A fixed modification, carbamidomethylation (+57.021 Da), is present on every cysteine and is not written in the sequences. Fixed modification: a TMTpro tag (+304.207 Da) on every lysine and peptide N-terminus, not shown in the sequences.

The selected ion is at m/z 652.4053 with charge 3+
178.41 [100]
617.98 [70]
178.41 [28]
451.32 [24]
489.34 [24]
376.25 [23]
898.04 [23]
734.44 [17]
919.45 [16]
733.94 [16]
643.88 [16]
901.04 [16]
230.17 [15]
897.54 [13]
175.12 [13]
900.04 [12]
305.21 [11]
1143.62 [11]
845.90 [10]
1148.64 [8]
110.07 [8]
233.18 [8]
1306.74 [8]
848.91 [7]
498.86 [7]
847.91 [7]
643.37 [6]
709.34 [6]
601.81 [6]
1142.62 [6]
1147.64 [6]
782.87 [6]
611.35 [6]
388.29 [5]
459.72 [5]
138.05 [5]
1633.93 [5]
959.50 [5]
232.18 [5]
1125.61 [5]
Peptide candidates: {"AIPEEDLKK": "95%"}
Mods: only the fixed ones
Bond coverage: 4 of 8
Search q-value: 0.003
Organism: Homo sapiens
Neutral mass: 1954.194 Da
Stretches of unproven order: P3-D6, L7-K8
Peaks accounted for:
305.21  whole tag
376.25  b1
451.32  y1
489.34  b2
498.86  y3++
733.94  y7++
734.44  y7++ 13C
959.50  b6

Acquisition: The sample under study is from Homo sapiens. Proteins were subjected to digestion with trypsin. Which instrument and fragmentation? Orbitrap Fusion Lumos and HCD.